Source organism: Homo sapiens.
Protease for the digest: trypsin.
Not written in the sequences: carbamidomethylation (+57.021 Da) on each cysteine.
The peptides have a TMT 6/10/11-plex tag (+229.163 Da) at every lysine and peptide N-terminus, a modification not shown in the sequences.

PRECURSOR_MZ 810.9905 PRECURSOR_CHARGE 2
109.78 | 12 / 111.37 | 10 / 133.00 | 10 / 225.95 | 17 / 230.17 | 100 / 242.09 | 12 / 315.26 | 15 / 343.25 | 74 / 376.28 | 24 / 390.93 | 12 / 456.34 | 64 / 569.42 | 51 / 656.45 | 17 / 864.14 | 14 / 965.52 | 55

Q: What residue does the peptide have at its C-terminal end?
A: Lysine [K].

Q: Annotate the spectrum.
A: 376.28 [y1 +K] | 965.52 [y6] | 343.25 [b1 +L] | 456.34 [b2 +L] | 569.42 [b3 +L] | 656.45 [b4 +S] | 315.26 [a1] | 230.17 [intact tag]

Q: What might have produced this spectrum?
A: LLLSPNNYTK
P(correct): 99%
Competing matches: none close

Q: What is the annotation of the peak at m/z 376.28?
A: m/z 376.28 is assigned as y1, that is, the last residue (K), charge 1+.

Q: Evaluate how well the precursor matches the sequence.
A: The deviation from the calculated m/z of 810.9899 is +0.7 ppm.

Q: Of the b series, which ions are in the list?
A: b1, b2, b3 and b4.